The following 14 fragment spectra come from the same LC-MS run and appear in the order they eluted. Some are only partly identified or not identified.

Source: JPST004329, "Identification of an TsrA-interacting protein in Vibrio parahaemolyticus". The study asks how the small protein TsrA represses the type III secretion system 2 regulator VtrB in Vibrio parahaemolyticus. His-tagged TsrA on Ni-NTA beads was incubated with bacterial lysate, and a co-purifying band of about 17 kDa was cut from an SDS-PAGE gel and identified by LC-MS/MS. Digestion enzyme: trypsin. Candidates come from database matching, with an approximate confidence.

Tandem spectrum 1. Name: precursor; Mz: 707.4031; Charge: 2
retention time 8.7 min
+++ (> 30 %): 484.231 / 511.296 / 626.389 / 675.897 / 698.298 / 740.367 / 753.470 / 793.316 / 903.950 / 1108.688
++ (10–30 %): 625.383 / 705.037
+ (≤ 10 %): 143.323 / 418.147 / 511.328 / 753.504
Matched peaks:
625.383 y5
753.470 y6 +K
1108.688 y9 +LEL
511.296 y4-NH3
Peptide matches:
1) M(+15.99)ASLELKPQKPR	0.90

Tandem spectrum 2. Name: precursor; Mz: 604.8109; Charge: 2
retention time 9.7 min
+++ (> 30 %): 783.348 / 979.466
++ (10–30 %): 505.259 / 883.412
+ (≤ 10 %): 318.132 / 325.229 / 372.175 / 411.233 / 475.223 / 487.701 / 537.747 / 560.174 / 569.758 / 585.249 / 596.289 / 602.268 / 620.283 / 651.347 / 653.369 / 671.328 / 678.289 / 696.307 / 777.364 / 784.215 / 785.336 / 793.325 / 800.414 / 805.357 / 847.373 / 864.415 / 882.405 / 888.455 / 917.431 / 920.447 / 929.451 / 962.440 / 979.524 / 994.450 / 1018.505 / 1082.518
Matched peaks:
505.259 y4
620.283 y5 +D
783.348 y6 +Y
882.405 y7 +V
979.466 y8 +P
602.268 y5-H2O
864.415 y7-H2O
962.440 y8-NH3
800.414 b7-NH3
596.289 precursor-NH3 2+
475.223 internal PVYD
Peptide matches:
1) TKPVYDLGC(+57.02)R	0.99

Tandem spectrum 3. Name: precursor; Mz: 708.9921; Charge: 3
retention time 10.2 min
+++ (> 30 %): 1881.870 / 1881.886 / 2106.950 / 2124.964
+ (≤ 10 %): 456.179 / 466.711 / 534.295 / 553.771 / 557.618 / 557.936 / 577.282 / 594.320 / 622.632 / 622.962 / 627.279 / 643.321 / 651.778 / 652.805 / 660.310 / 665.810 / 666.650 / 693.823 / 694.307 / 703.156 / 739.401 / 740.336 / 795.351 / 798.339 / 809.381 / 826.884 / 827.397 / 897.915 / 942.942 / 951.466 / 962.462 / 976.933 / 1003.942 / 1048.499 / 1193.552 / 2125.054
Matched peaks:
577.282 y4
795.351 y6 +SM
466.711 y7 2+ +H
1881.870 y15
456.179 b4
740.336 b6 +QR
1193.552 b10
665.810 b11 2+ +H
826.884 y13-NH3 2+
2124.964 precursor
Peptide matches:
1) ENPDQRPLNEHSMEC(+57.02)LR	0.90

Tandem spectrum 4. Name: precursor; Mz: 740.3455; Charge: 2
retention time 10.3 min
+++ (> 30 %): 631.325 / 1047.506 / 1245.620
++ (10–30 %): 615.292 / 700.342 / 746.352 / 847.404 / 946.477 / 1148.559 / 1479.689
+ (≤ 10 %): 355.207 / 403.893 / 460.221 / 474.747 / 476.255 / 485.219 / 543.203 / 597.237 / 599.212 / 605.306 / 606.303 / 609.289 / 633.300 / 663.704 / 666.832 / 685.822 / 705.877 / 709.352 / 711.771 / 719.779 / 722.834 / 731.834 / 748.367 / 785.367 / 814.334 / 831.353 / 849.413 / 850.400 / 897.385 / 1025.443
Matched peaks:
631.325 y5
746.352 y6 +D
847.404 y7 +T
946.477 y8 +V
1047.506 y9 +T
1148.559 y10 +T
1245.620 y11 +P
666.832 y12 2+ +S
633.300 b6
615.292 b6-H2O
785.367 b8-CH4SO
831.353 b8-H2O
731.834 precursor-NH3 2+
1479.689 precursor
485.219 internal PMQQ
Peptide matches:
1) M(+15.99)SPTTVTDPMQQK	0.99

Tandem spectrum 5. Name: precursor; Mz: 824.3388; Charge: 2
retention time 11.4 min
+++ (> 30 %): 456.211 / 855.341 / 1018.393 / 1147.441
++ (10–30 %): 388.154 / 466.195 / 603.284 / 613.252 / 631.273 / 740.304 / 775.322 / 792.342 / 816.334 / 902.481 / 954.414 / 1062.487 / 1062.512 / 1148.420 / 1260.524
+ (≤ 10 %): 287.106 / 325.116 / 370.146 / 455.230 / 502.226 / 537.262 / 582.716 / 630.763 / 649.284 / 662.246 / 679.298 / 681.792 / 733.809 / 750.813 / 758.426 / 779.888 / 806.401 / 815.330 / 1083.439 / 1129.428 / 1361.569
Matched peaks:
740.304 y6
855.341 y7 +D
1018.393 y8 +Y
1147.441 y9 +E
1260.524 y10 +I
630.763 y10 2+
1361.569 y11 +T
388.154 b4
1083.439 y9-CH4SO
1129.428 y9-H2O
613.252 b6-NH3
775.322 b7-H2O
815.330 precursor-H2O 2+
Peptide matches:
1) DGNTIEYDGM(+15.99)TMER	0.45
2) DGNTIEYDGMTM(+15.99)ER	0.45

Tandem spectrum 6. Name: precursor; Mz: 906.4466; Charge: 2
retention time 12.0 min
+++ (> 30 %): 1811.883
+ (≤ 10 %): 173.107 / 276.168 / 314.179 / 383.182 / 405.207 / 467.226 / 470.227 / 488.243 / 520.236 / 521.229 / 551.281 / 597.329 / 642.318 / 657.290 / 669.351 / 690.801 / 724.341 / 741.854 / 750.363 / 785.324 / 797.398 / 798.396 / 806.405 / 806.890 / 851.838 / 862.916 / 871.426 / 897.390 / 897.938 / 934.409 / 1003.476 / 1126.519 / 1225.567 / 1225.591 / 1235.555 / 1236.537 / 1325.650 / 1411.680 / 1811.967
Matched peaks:
405.207 y3 +EEK
520.236 y4 +D
657.290 y5 +H
1126.519 y9
1225.591 y10 +V
1411.680 y12 +SV
806.405 y14 2+ +LS
314.179 b3 +AEL
488.243 b5 +SS
797.398 y14-H2O 2+
470.227 b5-H2O
897.938 precursor-NH3 2+
1811.883 precursor
Peptide matches:
1) AELSSVVNNQLHDEEK	0.90

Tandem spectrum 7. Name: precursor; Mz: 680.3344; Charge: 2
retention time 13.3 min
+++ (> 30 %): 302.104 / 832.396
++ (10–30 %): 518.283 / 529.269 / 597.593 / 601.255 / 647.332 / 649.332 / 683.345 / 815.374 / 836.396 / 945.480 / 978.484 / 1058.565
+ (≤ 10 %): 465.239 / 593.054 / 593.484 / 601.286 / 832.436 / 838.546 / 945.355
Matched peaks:
518.283 y4
647.332 y5 +E
832.396 y7 +GQ
945.480 y8 +L
1058.565 y9 +L
302.104 b3 +DGE
815.374 y7-NH3
Peptide matches:
1) DGELLGQEEIEK	0.90

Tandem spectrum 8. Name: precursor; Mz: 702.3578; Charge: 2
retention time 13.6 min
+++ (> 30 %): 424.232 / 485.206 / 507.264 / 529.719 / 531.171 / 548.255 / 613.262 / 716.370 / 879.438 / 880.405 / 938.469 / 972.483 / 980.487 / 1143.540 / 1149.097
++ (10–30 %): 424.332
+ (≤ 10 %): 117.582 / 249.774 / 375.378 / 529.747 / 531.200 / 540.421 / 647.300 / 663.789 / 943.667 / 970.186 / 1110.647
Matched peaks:
716.370 y7
879.438 y8 +Y
980.487 y9 +T
1143.540 y10 +Y
972.483 b8
507.264 b4-H2O
485.206 internal YTYG
Peptide matches:
1) FLYTYGQVGAER	0.90

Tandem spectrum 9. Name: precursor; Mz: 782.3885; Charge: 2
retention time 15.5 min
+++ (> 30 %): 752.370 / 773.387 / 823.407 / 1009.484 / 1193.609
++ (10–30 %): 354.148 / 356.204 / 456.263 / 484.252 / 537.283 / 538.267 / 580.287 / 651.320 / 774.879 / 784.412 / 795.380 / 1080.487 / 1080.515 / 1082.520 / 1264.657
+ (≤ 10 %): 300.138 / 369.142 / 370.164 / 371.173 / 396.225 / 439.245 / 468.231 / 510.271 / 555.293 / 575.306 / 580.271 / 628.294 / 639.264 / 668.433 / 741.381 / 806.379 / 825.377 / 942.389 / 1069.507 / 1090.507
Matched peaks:
580.287 y6
651.320 y7 +A
752.370 y8 +T
823.407 y9 +A
1009.484 y10 +W
1080.515 y11 +A
1193.609 y12 +L
1264.657 y13 +A
371.173 b4
484.252 b5 +L
555.293 b6 +A
741.381 b7 +W
806.379 y9-NH3
537.283 b6-H2O
538.267 b6-NH3
795.380 b8-NH3
773.387 precursor-H2O 2+
Peptide matches:
1) QGNALAWATAGGSGFR	0.99

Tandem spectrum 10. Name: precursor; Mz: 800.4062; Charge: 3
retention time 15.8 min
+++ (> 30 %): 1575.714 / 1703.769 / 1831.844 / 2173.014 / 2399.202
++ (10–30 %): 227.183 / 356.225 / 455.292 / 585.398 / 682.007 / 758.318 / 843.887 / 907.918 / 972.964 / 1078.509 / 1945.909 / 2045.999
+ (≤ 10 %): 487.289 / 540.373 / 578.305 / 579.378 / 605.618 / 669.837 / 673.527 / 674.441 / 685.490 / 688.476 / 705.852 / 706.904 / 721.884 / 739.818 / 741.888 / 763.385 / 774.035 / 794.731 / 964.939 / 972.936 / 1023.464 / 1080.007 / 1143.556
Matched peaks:
739.818 y12 2+
1575.714 y13 +P
1703.769 y14 +Q
1831.844 y15 +Q
972.964 y16 2+ +L
2173.014 y18 +EV
1143.556 y19 2+ +L
356.225 b3 +ILE
455.292 b4 +V
843.887 y14-NH3 2+
907.918 y15-NH3 2+
1078.509 y18-NH3 2+
794.731 precursor-NH3 3+
2399.202 precursor
Peptide matches:
1) ILEVLQQPDC(+57.02)QHISAEDLYK	0.90

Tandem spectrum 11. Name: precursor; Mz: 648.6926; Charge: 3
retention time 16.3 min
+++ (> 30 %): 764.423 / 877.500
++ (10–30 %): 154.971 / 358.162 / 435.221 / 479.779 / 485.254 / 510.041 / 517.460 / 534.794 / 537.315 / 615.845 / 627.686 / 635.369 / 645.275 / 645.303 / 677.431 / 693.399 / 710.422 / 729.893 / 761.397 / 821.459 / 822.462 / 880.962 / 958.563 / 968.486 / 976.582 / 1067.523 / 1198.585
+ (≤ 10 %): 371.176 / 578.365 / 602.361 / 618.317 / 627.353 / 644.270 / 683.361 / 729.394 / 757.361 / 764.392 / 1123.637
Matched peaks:
635.369 y5
764.423 y6 +E
877.500 y7 +I
976.582 y8 +V
578.365 b6
693.399 b7 +D
821.459 b8 +Q
968.486 b9 +M(+15.99)
958.563 y8-H2O
479.779 y8-H2O 2+
627.353 precursor-CH4SO 3+
358.162 internal EVE
644.270 internal PGDQM(+15.99)V
627.686 precursor-CH4SO 3+ M+1
Peptide matches:
1) KPVVPGDQM(+15.99)VIEVEFLK	0.90

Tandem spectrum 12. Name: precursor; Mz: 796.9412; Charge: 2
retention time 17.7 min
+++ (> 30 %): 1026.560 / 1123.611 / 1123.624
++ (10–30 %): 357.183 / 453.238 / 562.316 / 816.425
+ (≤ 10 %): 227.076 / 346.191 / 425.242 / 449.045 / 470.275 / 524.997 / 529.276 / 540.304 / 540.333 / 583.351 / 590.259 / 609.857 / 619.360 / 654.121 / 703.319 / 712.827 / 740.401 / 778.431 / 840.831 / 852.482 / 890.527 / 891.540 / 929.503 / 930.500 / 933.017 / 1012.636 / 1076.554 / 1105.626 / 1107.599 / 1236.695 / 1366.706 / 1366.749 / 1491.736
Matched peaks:
590.259 y5
816.425 y7 +IL
929.503 y8 +L
1026.560 y9 +P
1123.611 y10 +P
562.316 y10 2+
1236.695 y11 +L
740.401 y13 2+ +NE
357.183 b3 +LNE
890.527 b8
609.857 y11-H2O 2+
453.238 b4-NH3
Peptide matches:
1) LNELPPLILEDGNR	0.99

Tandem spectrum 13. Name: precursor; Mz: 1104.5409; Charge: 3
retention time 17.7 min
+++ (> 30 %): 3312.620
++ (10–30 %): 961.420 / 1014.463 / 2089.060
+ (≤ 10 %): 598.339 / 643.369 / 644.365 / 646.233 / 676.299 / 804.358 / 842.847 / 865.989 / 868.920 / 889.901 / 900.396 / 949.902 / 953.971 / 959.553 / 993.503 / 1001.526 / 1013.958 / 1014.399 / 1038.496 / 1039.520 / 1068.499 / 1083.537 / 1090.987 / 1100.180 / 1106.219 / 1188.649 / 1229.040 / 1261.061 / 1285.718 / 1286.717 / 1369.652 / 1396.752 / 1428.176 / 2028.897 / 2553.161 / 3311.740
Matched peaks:
959.553 y9
1188.649 y12 +GTA
1285.718 y13 +P
643.369 y13 2+
1001.526 y20 2+
2089.060 y21 +S
961.420 b8
900.396 b16 2+
1013.958 b18 2+ +VQ
1090.987 b20 2+ +PG
2553.161 b24
1396.752 y14-NH3
1286.717 y13 M+1
Peptide matches:
1) (-17.03)-QHGHEEFIYVSGGM(+15.99)VEVQPGTATVLADTAIR	0.90

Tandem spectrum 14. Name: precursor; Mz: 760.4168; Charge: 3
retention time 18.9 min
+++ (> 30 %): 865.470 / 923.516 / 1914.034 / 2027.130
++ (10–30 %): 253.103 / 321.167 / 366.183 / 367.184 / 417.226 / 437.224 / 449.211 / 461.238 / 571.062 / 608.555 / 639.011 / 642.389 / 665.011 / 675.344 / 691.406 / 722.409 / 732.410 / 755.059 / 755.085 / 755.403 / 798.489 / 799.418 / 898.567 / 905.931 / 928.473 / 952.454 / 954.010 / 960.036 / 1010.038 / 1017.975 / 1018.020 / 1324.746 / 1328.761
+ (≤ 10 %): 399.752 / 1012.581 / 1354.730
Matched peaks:
642.389 y6
798.489 y7 +R
399.752 y7 2+
1324.746 y12
865.470 y15 2+ +FEE
1914.034 y17 +AI
2027.130 y18 +L
366.183 b3 +DHL
437.224 b4 +A
Peptide matches:
1) DHLAIFEEALENVRPAVEVK	0.90